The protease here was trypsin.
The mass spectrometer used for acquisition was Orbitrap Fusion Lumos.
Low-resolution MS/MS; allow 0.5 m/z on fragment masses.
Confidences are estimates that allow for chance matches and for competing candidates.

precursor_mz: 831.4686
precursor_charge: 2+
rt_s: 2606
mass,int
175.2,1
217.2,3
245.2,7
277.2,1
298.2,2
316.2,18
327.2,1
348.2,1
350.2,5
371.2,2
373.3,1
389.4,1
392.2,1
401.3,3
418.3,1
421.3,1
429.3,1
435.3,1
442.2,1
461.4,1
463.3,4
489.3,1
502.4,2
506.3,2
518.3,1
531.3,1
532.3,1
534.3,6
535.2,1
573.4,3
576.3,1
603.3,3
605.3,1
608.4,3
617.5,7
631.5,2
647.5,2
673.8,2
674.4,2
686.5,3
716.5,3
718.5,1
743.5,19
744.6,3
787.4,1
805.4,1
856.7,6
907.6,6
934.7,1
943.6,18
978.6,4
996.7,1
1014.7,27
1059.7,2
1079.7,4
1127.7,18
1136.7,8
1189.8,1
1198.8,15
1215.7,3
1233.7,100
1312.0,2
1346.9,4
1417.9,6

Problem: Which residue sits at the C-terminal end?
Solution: R, arginine.

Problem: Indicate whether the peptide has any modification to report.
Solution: No, nothing to report.

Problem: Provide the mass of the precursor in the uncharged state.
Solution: From (m/z − 1.00728) × 2 we get 1660.923 Da.

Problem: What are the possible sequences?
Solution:
* MLALPGTAYLIELTR, 99%

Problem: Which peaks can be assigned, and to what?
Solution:
175.2	y1
389.4	y3
631.5	y5
907.6	y7
978.6	y8
1079.7	y9
1136.7	y10
1233.7	y11
617.5	y11(2+)
1346.9	y12
1417.9	y13
245.2	b2
316.2	b3
1215.7	y11-18
608.4	y11-18(2+)
1014.7	b10-17
1127.7	b11-17
217.2	a2
401.3	a4

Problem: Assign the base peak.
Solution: mz=1233.7; ion=y11; description=the last 11 residues (PGTAYLIELTR), charge 1+

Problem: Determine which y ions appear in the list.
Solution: y1, y3, y5, y7, y8, y9, y10, y11, y12 and y13.